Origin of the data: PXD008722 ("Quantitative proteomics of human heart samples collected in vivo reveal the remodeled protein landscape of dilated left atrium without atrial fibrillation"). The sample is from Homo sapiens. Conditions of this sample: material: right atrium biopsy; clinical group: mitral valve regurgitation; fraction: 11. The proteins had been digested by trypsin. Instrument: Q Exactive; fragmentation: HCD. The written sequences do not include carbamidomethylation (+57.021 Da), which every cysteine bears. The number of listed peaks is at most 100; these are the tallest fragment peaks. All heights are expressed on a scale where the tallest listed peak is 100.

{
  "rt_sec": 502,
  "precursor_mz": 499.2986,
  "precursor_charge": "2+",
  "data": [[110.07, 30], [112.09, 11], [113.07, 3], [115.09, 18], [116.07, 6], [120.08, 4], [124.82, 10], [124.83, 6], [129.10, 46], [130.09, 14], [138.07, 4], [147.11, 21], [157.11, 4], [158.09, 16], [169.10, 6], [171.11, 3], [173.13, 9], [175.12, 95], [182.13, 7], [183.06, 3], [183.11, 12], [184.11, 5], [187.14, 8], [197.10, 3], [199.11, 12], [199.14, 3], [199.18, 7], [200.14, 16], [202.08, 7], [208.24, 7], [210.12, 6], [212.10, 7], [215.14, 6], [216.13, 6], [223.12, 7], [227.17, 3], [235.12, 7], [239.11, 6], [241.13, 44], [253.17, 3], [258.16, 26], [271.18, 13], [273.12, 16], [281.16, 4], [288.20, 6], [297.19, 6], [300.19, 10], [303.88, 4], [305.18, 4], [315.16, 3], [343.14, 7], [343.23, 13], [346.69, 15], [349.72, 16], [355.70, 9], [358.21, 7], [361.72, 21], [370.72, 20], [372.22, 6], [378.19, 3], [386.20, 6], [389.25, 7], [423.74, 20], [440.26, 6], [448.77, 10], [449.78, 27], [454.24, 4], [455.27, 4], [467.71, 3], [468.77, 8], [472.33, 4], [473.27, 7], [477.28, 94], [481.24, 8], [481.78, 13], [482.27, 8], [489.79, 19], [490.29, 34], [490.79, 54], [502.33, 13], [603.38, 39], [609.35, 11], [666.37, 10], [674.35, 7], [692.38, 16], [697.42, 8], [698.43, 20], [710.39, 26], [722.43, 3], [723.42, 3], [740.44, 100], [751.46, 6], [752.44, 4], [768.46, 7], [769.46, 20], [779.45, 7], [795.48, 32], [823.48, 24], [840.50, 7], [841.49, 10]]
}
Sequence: TRHTLTIR - 99%
Chemical formula: C42H76N16O12 | Theoretical neutral mass: 996.5829 Da | Share of listed intensity explained: 51% | Source protein: Obscurin (OBSCN, Q5VST9) | Organism: Homo sapiens | Order taken from the database: none
Peaks accounted for:
imm H: 110.07
imm R-NH3: 112.09
y1-H2O: 157.11
y1-NH3: 158.09
y1: 175.12
int. TL-CO: 187.14
int. TL: 215.14
int. HT: 239.11
b2-NH3: 241.13
b2: 258.16
y2-NH3: 271.18
y2: 288.20
b5 2+: 305.18
b6-H2O 2+: 346.69
b6 2+: 355.70
y6-H2O 2+: 361.72
y6 2+: 370.72
y3-NH3: 372.22
b3-NH3: 378.19
y3: 389.25
y7-NH3 2+: 440.26
y7 2+: 448.77
precursor-H2O 2+: 490.29
precursor-NH3 2+: 490.79
y4: 502.33
y5: 603.38
b5: 609.35
b6-H2O: 692.38
b6: 710.39
y6-H2O: 722.43
y6-NH3: 723.42
y6: 740.44
a7: 795.48
b7: 823.48